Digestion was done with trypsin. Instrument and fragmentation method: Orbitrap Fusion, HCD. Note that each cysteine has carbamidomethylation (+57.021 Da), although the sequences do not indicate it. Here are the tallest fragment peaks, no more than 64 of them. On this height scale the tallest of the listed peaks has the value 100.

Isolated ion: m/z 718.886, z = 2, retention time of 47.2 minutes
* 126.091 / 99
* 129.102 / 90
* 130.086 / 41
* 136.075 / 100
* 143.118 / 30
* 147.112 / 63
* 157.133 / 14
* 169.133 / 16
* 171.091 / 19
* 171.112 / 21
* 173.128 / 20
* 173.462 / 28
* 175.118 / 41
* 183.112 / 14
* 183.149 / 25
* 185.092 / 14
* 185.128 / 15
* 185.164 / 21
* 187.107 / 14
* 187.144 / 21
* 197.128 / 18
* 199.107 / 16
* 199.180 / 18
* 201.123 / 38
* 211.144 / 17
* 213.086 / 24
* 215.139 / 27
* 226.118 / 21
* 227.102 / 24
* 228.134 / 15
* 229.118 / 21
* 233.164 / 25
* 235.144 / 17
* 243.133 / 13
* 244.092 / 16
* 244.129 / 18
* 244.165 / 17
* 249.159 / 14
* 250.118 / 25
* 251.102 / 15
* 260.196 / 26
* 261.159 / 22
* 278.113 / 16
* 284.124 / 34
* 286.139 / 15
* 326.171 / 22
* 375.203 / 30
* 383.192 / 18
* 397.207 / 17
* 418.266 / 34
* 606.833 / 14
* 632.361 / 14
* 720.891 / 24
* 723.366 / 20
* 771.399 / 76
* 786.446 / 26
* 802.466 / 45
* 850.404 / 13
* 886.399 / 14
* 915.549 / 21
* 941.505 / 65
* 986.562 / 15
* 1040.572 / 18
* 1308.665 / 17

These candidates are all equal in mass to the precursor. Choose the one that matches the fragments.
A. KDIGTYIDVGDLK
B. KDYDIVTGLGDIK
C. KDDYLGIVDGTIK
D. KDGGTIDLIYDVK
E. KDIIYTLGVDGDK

C, KDDYLGIVDGTIK. The number of matched b and y ions is 4 for A, 6 for B, 8 for C, 3 for D and 3 for E.

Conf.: 99%
What each peak is: immonium Y 136.075, y1-H2O+ 129.102, y1+ 147.112, y8+ 802.466, y1-NH3+ 130.086, y4+ 418.266, y2+ 260.196, b2-NH3+ 227.102, y9+ 915.549, b2-H2O+ 226.118, b2+ 244.129, y12+ 1308.665, y6+ 632.361